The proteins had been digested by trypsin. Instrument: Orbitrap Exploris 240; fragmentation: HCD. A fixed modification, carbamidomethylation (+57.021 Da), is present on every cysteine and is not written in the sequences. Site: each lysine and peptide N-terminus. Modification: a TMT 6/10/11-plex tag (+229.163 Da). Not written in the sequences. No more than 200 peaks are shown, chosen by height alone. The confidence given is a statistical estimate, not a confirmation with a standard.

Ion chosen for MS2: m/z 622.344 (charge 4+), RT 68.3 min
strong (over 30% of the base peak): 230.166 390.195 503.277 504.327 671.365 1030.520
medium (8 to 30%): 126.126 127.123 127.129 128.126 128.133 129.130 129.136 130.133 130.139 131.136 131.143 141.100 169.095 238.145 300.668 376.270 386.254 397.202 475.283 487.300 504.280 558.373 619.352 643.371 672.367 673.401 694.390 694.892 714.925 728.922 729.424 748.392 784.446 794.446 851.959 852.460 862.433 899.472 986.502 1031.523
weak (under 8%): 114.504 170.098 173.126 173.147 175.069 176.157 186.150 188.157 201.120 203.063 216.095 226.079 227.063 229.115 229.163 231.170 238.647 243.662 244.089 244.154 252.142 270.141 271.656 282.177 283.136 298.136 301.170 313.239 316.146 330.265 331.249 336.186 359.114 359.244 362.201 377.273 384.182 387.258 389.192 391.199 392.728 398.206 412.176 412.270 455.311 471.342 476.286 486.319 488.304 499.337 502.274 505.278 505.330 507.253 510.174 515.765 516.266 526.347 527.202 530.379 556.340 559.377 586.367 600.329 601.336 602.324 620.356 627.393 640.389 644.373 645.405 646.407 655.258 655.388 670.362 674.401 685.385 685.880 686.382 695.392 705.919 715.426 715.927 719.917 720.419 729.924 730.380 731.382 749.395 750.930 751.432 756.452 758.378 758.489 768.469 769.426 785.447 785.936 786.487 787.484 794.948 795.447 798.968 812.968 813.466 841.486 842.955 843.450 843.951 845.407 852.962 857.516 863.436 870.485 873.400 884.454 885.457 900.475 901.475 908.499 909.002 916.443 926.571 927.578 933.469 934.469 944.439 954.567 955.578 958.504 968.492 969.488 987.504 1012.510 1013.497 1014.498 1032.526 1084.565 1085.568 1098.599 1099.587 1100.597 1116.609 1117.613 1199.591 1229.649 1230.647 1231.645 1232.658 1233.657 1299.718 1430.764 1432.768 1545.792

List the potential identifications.
CIPALDSLKPANEDQK [very strong]

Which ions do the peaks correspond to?
y1+: 376.270
y2+: 504.327
y3+: 619.352
y4+: 748.392
y5+: 862.433
y6+: 933.469
y7+: 1030.520
y7++: 515.765
y8++: 694.390
y9++: 750.930
y10++: 794.446
y11++: 851.959
y12++: 908.499
b1+: 390.195
b2+: 503.277
b3+: 600.329
b4+: 671.365
b5+: 784.446
b6+: 899.472
b7+: 986.502
b8+: 1099.587
b9++: 728.922
b11++: 812.968
y1-NH3+: 359.244
y2-H2O+: 486.319
y2-NH3+: 487.300
y2-NH3++: 244.154
y3-NH3+: 602.324
y4-H2O+: 730.380
y5-NH3+: 845.407
y6-NH3+: 916.443
y7-H2O+: 1012.510
y7-NH3+: 1013.497
y7-NH3++: 507.253
y8-H2O++: 685.385
y8-NH3++: 685.880
y10-NH3++: 785.936
y11-H2O++: 842.955
y11-NH3++: 843.450
b7-H2O+: 968.492
b9-H2O++: 719.917
a1+: 362.201
a2+: 475.283
a4+: 643.371
a5+: 756.452
a7+: 958.504
int(PA-CO): 141.100
int(PA): 169.095
int(SL-CO): 173.126
int(DS-CO): 175.069
int(SL): 201.120
int(DS): 203.063
int(NE-CO): 216.095
int(NE-H2O): 226.079
int(LD): 229.115
int(NE): 244.089
int(IPA): 282.177
int(PAN): 283.136
int(LDS-H2O): 298.136
int(LDS): 316.146
int(NED): 359.114
int(PALD): 397.202
int(PANE): 412.176
int(KP): 455.311
int(LK): 471.342
int(KPA): 526.347
int(PANED): 527.202
int(SLK): 558.373
int(KPAN): 640.389
int(PANEDQ): 655.258
int(DSLK): 673.401
intact tag: 230.166
reporter: 126.126
reporter: 127.123
reporter: 127.129
reporter: 128.126
reporter: 128.133
reporter: 129.130
reporter: 129.136
reporter: 130.133
reporter: 130.139
reporter: 131.136
reporter: 131.143
int(PA) 13C: 170.098
intact tag 13C: 231.170
y1+ 13C: 377.273
b1+ 13C: 391.199
int(PALD) 13C: 398.206
a2+ 13C: 476.286
y2-NH3+ 13C: 488.304
b2+ 13C: 504.280
y2+ 13C: 505.330
y7++ 13C: 516.266
int(SLK) 13C: 559.377
b3+ 13C: 601.336
y3+ 13C: 620.356
a4+ 13C: 644.373
b4+ 13C: 672.367
int(DSLK) 13C: 674.401
y8-NH3++ 13C: 686.382
y8++ 13C: 694.892
y8++ 13C2: 695.392
b9-H2O++ 13C: 720.419
b9++ 13C: 729.424
b9++ 13C2: 729.924
y4-H2O+ 13C: 731.382
y4+ 13C: 749.395
y9++ 13C: 751.432
b5+ 13C: 785.447
y10++ 13C: 794.948
y10++ 13C2: 795.447
b11++ 13C: 813.466
y11-NH3++ 13C: 843.951
y11++ 13C: 852.460
y11++ 13C2: 852.962
y5+ 13C: 863.436
b6+ 13C: 900.475
b6+ 13C2: 901.475
y12++ 13C: 909.002
y6+ 13C: 934.469
b7-H2O+ 13C: 969.488
b7+ 13C: 987.504
y7-NH3+ 13C: 1014.498
y7+ 13C: 1031.523
y7+ 13C2: 1032.526
b8+ 13C: 1100.597

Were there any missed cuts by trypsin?
None were missed.